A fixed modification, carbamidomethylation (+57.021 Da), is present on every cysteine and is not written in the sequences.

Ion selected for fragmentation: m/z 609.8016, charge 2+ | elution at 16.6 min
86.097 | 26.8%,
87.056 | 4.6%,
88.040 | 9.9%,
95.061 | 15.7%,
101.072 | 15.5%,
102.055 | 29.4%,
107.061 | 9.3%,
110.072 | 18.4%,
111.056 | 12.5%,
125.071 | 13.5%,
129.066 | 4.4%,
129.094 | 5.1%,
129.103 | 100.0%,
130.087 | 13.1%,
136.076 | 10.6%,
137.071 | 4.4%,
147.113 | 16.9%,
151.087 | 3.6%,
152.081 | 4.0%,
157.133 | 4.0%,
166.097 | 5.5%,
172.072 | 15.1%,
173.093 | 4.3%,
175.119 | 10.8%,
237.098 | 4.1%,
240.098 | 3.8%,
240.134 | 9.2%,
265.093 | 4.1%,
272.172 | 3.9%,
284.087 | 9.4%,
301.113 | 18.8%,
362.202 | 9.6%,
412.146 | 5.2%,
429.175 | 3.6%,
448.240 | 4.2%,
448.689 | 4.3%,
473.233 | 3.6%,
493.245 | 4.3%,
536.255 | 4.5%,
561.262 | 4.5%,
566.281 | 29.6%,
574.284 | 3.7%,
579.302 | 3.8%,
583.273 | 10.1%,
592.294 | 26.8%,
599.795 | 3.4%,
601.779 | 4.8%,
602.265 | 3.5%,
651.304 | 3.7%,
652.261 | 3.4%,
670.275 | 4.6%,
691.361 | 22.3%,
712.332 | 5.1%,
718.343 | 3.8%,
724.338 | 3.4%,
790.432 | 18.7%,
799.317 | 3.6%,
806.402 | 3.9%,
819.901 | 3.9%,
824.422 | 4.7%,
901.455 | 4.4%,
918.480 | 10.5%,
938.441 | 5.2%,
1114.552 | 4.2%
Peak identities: 129.103 (y(1)-H2O); 102.055 (immonium E); 592.294 (y(5)); 691.361 (y(6)); 301.113 (b(3)); 790.432 (y(7)); 147.113 (y(1)); 101.072 (immonium Q); 172.072 (b(2)); 130.087 (y(1)-NH3); 918.480 (y(8)); 362.202 (y(3)); 284.087 (b(3)-NH3); 412.146 (b(4)-NH3); 87.056 (a(1)); 901.455 (y(8)-NH3); 574.284 (y(5)-H2O); 429.175 (b(4)); 473.233 (y(4)-H2O)
ID: NGEQVVTESQK
Conf.: secure, 99%
Lower-ranked matches: none
Modifications: none
Elemental formula: C49H83N15O21
Mass error: -0.1 ppm
Explained intensity: 51%
Bonds covered: 7 of 10
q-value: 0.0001
Taxon: Homo sapiens
Neutral mass: 1217.589 Da
Order taken from the database: N1-G2, T7-E8, S9-Q10

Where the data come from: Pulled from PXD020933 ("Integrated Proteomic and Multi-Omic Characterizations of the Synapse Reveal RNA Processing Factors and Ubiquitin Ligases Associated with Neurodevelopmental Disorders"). Species listed for the study: Homo sapiens and Mus musculus. Proteins were digested with trypsin. Instrument: Q Exactive; fragmentation: HCD.